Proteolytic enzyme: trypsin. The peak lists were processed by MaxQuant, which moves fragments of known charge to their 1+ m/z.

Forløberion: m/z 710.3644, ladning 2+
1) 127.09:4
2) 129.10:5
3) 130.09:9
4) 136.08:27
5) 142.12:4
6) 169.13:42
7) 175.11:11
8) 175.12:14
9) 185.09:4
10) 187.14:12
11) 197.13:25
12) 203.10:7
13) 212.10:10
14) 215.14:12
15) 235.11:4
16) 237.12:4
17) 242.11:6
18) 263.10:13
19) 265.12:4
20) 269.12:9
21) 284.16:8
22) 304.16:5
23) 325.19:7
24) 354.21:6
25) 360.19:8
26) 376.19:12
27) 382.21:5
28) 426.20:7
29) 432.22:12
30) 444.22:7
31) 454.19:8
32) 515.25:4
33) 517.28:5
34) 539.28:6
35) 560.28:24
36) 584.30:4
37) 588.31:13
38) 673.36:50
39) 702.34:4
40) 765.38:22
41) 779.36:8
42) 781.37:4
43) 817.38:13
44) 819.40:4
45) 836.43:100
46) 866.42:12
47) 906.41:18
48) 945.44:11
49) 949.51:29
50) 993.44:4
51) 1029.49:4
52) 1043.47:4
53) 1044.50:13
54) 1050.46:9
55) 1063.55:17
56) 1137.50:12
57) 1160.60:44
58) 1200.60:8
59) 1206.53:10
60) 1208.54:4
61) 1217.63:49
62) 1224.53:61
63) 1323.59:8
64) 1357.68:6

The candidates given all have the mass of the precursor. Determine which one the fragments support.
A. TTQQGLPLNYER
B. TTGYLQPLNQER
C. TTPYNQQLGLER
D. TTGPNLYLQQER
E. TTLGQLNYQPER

Which one? D, TTGPNLYLQQER. Matching b and y ions: 4 for A, 6 for B, 4 for C, 12 for D and 4 for E.

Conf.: 99%
Marked peaks:
| m/z | ion |
|---|---|
| 136.08 | immonium Y |
| 175.11 | a2 |
| 175.12 | y1 |
| 185.09 | b2-H2O |
| 203.10 | b2 |
| 212.10 | int PN |
| 242.11 | b3-H2O |
| 269.12 | int GPN |
| 304.16 | y2 |
| 325.19 | int PNL |
| 382.21 | int GPNL |
| 432.22 | y3 |
| 454.19 | b5-NH3 |
| 560.28 | y4 |
| 584.30 | b6 |
| 673.36 | y5 |
| 819.40 | y6-NH3 |
| 836.43 | y6 |
| 949.51 | y7 |
| 1063.55 | y8 |
| 1160.60 | y9 |
| 1200.60 | y10-NH3 |
| 1217.63 | y10 |